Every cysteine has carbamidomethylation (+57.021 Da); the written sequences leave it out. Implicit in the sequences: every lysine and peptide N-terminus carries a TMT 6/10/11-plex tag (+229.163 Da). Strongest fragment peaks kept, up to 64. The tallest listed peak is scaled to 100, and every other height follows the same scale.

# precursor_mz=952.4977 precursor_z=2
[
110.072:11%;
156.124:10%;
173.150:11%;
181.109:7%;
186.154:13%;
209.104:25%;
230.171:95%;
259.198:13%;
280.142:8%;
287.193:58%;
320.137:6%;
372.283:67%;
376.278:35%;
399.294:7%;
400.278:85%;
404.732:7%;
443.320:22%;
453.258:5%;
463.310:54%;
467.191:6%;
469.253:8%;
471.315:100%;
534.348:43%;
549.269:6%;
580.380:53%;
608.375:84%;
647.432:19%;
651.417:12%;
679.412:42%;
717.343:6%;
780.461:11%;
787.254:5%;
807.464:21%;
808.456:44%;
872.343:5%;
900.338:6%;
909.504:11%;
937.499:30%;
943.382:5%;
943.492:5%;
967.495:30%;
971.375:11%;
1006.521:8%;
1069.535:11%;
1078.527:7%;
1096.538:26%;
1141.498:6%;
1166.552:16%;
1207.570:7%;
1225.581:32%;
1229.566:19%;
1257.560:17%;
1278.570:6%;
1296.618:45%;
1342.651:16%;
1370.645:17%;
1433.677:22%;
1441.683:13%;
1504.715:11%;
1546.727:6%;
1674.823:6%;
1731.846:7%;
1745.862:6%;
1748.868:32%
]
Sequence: GIAHAEECCLASK - near certain
Calculated mass: 1902.9697 Da; Error: +5.8 ppm; Cleavages seen: 12 of 12; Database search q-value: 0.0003; From protein: Citryl-CoA lyase (Dhaf_3086, B8G048); Protein's organism: Desulfitobacterium hafniense; Observed mass: 1902.981 Da
Annotated peaks: imm H (110.072), AH-CO internal (181.109), AH internal (209.104), intact tag (230.171), a1 (259.198), AHA internal (280.142), b1 (287.193), a2 (372.283), y1 (376.278), b2 (400.278), b6 2+ (404.732), a3 (443.320), y2 (463.310), HAEE internal (467.191), b7 2+ (469.253), b3 (471.315), y3 (534.348), b8 2+ (549.269), a4 (580.380), b4 (608.375), y4 (647.432), a5 (651.417), b5 (679.412), y10 2+ (717.343), a6 (780.461), y5 (807.464), b6 (808.456), a7 (909.504), b7 (937.499), precursor-H2O 2+ (943.492), y6 (967.495), y7-H2O (1078.527), y7 (1096.538), y8-H2O (1207.570), y8 (1225.581), a9 (1229.566), b9 (1257.560), y9 (1296.618), a10 (1342.651), b10 (1370.645), y10 (1433.677), b11 (1441.683), y11 (1504.715)

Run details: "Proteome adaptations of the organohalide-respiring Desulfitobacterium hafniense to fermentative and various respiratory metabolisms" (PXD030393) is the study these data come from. The origin of the sample is Desulfitobacterium hafniense DCB-2. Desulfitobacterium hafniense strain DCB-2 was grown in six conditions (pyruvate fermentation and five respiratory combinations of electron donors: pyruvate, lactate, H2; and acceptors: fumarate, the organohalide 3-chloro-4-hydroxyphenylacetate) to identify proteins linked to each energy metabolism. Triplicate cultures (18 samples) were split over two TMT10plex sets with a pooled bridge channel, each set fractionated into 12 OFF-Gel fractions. The peptides come from proteins digested with trypsin. The instrument was Orbitrap Fusion Lumos, and the fragmentation method was HCD.